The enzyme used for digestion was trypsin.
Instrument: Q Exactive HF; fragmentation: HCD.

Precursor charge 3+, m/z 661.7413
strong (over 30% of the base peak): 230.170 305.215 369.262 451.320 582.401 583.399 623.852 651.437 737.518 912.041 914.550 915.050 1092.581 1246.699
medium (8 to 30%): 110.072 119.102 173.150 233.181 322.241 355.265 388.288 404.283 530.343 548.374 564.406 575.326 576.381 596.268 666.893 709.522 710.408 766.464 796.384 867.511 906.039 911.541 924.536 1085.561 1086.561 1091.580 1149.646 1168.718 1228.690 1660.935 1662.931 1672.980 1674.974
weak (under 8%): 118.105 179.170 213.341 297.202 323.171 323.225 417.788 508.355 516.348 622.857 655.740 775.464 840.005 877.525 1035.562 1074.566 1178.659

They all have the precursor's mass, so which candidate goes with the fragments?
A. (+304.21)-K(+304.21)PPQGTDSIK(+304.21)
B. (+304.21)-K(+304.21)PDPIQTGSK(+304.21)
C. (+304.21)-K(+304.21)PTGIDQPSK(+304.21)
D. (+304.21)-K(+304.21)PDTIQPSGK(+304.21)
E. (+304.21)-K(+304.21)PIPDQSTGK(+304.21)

A = (+304.21)-K(+304.21)PPQGTDSIK(+304.21).

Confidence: 99%
Peaks accounted for: 451.32 -> y1 +K(+304.21); 564.41 -> y2 +I; 651.44 -> y3 +S; 766.46 -> y4 +D; 867.51 -> y5 +T; 924.54 -> y6 +G; 1149.65 -> y8 +PQ; 575.33 -> y8 2+; 1246.70 -> y9 +P; 623.85 -> y9 2+; 737.52 -> b1 +(+304.21)-K(+304.21); 369.26 -> b1 2+; 417.79 -> b2 2+ +P; 530.34 -> b4 2+ +PQ; 666.89 -> b7 2+ +GTD; 710.41 -> b8 2+ +S; 1035.56 -> y7-NH3; 1228.69 -> y9-H2O; 709.52 -> a1; 655.74 -> p-H2O 3+; 323.17 -> int(PPQ); 596.27 -> int(PPQGTD); 305.22 -> tag ion